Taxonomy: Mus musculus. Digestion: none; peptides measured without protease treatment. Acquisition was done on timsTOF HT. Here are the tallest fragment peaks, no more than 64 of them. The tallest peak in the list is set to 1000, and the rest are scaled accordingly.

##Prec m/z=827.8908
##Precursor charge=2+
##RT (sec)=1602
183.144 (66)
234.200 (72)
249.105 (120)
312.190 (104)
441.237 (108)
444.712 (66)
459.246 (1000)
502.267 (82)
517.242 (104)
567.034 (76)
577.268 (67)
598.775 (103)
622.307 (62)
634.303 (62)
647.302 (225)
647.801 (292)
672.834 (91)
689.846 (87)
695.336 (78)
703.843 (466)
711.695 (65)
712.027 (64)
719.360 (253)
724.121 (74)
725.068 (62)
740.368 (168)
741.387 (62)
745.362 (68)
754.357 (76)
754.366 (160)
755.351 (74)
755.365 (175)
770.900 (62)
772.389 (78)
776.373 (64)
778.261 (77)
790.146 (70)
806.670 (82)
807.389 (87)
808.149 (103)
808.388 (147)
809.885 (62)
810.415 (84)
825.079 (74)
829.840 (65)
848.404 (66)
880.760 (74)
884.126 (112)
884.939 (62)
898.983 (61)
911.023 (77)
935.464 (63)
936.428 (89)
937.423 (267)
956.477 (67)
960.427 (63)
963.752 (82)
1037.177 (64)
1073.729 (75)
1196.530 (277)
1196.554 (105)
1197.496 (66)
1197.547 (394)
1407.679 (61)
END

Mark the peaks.
y2 +TE = 249.105, y4 +PI = 459.246, y5 +Y = 622.307, y6 +P = 719.360, y7 +E = 848.404, y12++ = 754.357, b6 = 807.389, b7 +E = 936.428, b8++ +P = 517.242, b9 +Y = 1196.530, b9++ = 598.775, b10++ +P = 647.302, b11++ +I = 703.843, b12++ +T = 754.366, y4-H2O = 441.237, b11-NH3++ = 695.336, b12-H2O++ = 745.362, int. PIT = 312.190, b10++ M+1 = 647.801

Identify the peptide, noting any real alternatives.
FPDRQYEPYPITE [firm]

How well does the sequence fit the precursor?
Error in ppm: -0.3 (calculated m/z 827.8910).

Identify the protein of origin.
Secretogranin-1 (Chgb, P16014), residues 499 to 511.

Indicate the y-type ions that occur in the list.
y2, y4, y5, y6, y7 and y12.